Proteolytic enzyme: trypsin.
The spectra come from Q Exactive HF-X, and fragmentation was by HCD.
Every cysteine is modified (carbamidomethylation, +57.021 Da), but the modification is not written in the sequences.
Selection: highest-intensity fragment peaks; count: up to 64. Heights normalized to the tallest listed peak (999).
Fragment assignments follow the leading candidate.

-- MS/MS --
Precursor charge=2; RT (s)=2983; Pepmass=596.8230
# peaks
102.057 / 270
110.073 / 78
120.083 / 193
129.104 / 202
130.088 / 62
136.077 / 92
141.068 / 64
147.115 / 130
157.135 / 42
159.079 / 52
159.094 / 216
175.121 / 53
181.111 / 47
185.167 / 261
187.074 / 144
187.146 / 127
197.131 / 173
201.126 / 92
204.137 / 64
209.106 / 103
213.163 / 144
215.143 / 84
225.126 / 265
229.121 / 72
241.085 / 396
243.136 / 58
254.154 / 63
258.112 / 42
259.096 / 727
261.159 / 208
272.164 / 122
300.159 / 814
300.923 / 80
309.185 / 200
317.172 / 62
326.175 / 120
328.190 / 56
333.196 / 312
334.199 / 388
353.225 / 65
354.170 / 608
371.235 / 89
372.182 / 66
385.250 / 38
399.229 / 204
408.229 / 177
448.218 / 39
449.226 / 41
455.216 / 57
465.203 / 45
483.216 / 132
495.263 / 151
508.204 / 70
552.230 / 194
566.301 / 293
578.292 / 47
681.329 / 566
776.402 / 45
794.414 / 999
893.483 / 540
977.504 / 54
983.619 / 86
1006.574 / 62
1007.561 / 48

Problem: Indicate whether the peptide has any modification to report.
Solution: Modifications to report: none.

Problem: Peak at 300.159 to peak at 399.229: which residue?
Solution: The match is valine (V): gap 99.070, residue mass 99.068.

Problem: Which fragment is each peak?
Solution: {"120.083": "imm. F", "129.104": "y1-H2O+", "130.088": "y1-NH3+", "147.115": "y1+", "159.079": "a2+", "185.167": "internal IV-CO", "187.074": "b2+", "201.126": "internal DI-CO", "204.137": "y2+", "213.163": "internal IV", "229.121": "internal DI", "261.159": "y3+", "272.164": "a3+", "300.159": "b3+", "328.190": "internal DIV", "371.235": "a4+", "399.229": "b4+", "408.229": "y4+", "495.263": "y5+", "566.301": "y6+", "681.329": "y7+", "776.402": "y8-H2O+", "794.414": "y8+", "893.483": "y9+", "1006.574": "y10+"}

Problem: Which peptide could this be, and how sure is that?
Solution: ADIVLDASFGGK, 99%

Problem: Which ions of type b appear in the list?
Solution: b2, b3 and b4.

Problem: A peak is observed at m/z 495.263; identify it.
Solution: m/z 495.263 is identified as y5+, representing the last 5 residues (SFGGK), charge 1+.

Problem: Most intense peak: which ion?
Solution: The ion observed at m/z 794.414 is y8+. It represents the last 8 residues (LDASFGGK), charge 1+.